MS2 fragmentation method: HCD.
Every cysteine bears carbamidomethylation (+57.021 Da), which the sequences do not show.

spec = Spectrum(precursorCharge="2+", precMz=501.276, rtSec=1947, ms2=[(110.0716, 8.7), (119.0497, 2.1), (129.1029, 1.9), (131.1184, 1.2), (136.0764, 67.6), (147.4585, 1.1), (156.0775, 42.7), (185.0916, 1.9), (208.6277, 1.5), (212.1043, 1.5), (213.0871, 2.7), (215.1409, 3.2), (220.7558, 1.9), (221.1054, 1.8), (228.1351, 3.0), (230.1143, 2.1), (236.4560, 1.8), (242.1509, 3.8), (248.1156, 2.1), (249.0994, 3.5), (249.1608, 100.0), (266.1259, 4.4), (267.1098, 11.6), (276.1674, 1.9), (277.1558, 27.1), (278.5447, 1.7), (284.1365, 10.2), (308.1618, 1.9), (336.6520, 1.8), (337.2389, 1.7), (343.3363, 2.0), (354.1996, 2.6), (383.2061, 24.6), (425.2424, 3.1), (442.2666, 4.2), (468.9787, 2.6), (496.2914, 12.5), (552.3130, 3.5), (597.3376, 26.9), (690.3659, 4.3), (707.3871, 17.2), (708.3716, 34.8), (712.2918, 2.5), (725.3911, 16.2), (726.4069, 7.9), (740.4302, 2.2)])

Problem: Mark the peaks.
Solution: 249.1608 is a2, 136.0764 is imm Y, 156.0775 is y1, 708.3716 is y6-NH3, 277.1558 is b2, 597.3376 is y5, 383.2061 is y3, 707.3871 is y6-H2O, 725.3911 is y6, 496.2914 is y4, 267.1098 is y2-NH3, 284.1365 is y2, 110.0716 is imm H, 266.1259 is y2-H2O, 442.2666 is int(QTIV), 242.1509 is int(LQ), 215.1409 is int(TI), 228.1351 is int(VQ), 354.1996 is y6-H2O^2+, 230.1143 is int(QT), 212.1043 is int(QT-H2O)

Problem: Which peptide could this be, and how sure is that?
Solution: YLQTIVQH (confidence 99%)

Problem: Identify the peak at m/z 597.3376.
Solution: The signal at m/z 597.3376 corresponds to y5, namely the last 5 residues (TIVQH), charge 1+.

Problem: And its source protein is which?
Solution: Ral GTPase-activating protein subunit alpha-1 (RALGAPA1, Q6GYQ0), residues 2000 to 2007.

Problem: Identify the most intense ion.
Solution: That peak, m/z 249.1608, is a2: the first 2 residues (YL), charge 1+, minus CO.